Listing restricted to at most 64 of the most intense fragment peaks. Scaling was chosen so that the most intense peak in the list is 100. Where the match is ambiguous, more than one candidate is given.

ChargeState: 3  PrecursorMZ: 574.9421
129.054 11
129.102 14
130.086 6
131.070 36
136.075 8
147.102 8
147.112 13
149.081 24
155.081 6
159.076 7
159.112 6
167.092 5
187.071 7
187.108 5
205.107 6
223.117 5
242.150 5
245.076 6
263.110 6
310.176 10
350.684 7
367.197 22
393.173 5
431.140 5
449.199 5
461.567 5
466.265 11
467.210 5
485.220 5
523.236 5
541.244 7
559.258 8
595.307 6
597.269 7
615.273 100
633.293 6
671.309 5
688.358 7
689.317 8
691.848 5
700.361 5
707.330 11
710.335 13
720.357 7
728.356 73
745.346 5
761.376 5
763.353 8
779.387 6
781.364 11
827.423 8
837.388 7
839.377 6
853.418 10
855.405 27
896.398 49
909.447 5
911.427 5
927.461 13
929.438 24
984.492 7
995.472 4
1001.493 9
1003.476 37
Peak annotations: 129.102 y(1)-H2O | 130.086 y(1)-NH3 | 136.075 imm. Y | 147.112 y(1) | 159.076 internal-GE-CO | 187.071 internal-GE | 245.076 internal-ED | 310.176 y(2) | 367.197 y(3) | 431.140 internal-GEDE | 449.199 internal-EVGY | 466.265 y(4) | 595.307 y(5) | 615.273 b(5) | 700.361 a(6) | 707.330 b(13)^2 | 710.335 y(6) | 728.356 b(6) | 827.423 b(7) | 839.377 y(7) | 896.398 y(8) | 995.472 y(9)
Rank 1: LRDDDLVGEDEVGYK
Conf.: near certain, 99%
Not ruled out: none found
Chemical formula: C73H115N19O29
Calculated monoisotopic mass: 1721.8108 Da
Precursor mass error: -3.7 ppm
Bonds covered: 10 of 14
Stretches of unproven order: L1-D5

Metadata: The sample analysed here came from Marchantia polymorpha. Digested with trypsin. Precursors were fragmented using HCD; instrument: Orbitrap Exploris 480.